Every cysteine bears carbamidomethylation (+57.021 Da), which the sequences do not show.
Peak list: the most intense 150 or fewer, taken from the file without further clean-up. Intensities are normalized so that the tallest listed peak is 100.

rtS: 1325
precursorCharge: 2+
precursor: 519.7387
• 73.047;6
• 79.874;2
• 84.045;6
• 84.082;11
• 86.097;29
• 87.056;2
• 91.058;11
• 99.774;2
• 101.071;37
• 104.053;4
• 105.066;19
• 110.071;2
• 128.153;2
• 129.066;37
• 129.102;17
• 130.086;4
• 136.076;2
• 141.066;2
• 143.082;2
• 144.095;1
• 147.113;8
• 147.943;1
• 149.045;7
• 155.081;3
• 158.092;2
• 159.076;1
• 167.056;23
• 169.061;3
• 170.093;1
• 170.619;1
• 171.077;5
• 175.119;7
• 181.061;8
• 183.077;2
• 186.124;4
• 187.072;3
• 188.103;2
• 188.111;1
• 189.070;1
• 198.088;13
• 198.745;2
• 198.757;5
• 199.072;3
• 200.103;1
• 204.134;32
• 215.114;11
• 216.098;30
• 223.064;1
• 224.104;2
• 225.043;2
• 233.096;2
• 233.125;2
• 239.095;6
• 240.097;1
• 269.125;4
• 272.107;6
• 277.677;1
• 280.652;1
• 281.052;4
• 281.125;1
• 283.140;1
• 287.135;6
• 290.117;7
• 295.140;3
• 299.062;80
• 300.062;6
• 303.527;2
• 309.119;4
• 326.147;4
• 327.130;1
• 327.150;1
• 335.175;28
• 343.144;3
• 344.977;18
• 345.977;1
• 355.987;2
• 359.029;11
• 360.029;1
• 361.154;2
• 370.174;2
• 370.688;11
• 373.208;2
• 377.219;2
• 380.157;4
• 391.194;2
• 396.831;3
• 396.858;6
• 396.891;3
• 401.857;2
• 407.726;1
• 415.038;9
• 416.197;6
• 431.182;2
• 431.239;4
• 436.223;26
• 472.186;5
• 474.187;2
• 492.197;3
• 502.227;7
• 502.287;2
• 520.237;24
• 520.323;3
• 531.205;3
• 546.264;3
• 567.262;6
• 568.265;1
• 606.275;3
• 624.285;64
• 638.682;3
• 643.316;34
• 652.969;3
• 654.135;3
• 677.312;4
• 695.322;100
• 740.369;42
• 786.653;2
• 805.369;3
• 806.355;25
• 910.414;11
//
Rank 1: GASQAGMTMGK
Reliability: 0.99
PTMs: none
Theoretical neutral mass: 1037.4634 Da
Precursor error: -0.5 ppm
Share of listed intensity explained: 50%
Bonds covered: 9 of 10
Measured neutral mass: 1037.463 Da
Fragment annotation: 84.045 -> Q-NH3 immonium, 84.082 -> K-NH3 immonium, 101.071 -> a2+, 104.053 -> M immonium, 129.066 -> b2+, 129.102 -> y1-H2O+, 130.086 -> y1-NH3+, 141.066 -> int(AS-H2O), 147.113 -> y1+, 159.076 -> int(AS), 186.124 -> y2-H2O+, 188.103 -> a3+, 189.070 -> int(GM), 198.088 -> b3-H2O+, 200.103 -> int(QA), 204.134 -> y2+, 216.098 -> b3+, 233.096 -> int(MT), 269.125 -> int(ASQ-H2O), 272.107 -> int(GMT-H2O), 287.135 -> int(ASQ), 290.117 -> int(GMT), 326.147 -> b4-H2O+, 327.130 -> b4-NH3+, 327.150 -> b4-H2O+ 13C, 335.175 -> y3+, 361.154 -> int(AGMT), 436.223 -> y4+, 567.262 -> y5+, 568.265 -> y5+ 13C, 606.275 -> y6-H2O+, 624.285 -> y6+, 677.312 -> y7-H2O+, 695.322 -> y7+, 805.369 -> y8-H2O+, 806.355 -> y8-NH3+, 910.414 -> y9+
Looks chimeric with: EGIPPDQQR [z=2] - 175.119 -> y1+, 187.072 -> b2+, 431.239 -> y3+, 546.264 -> y4+, 643.316 -> y5+, 740.369 -> y6+

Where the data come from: Sample origin: Schistosoma mansoni. Experimental condition: material: esophageal fragment; time: adult, 45 days after mouse infection. The protein sample was treated with trypsin for digestion.